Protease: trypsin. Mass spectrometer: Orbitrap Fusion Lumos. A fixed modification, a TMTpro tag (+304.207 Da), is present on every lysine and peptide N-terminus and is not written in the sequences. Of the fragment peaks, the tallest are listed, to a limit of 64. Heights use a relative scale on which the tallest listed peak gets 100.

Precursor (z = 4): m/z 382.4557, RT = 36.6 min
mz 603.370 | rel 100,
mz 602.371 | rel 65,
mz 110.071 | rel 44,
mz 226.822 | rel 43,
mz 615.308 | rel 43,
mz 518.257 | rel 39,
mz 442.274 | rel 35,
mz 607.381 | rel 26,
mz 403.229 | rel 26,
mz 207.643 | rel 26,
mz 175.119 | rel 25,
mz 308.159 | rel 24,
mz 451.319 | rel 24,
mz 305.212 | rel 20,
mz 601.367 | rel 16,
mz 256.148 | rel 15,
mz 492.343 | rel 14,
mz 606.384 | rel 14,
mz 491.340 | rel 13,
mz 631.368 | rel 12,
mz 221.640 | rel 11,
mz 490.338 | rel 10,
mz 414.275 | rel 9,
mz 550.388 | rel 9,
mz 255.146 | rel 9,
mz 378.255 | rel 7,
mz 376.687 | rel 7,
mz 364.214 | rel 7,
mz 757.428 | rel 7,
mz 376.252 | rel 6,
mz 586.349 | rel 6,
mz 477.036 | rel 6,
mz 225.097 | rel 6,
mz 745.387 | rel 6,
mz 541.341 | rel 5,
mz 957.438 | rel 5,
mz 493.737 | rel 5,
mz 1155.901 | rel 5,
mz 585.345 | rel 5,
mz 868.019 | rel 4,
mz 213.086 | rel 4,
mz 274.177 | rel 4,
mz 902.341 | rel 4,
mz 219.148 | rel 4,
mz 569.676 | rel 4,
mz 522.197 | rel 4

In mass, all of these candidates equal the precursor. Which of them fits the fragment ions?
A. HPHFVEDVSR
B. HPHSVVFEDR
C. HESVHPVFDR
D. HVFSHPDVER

It's D: HVFSHPDVER.

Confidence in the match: very strong
Fragment assignments: 110.07 -> imm. H, 615.31 -> y5, 518.26 -> y4, 442.27 -> b1, 403.23 -> y3, 175.12 -> y1, 308.16 -> y5 2+, 305.21 -> whole tag, 221.64 -> b1 2+, 414.28 -> a1, 376.69 -> y6 2+, 757.43 -> b4-H2O, 541.34 -> b2, 493.74 -> y8 2+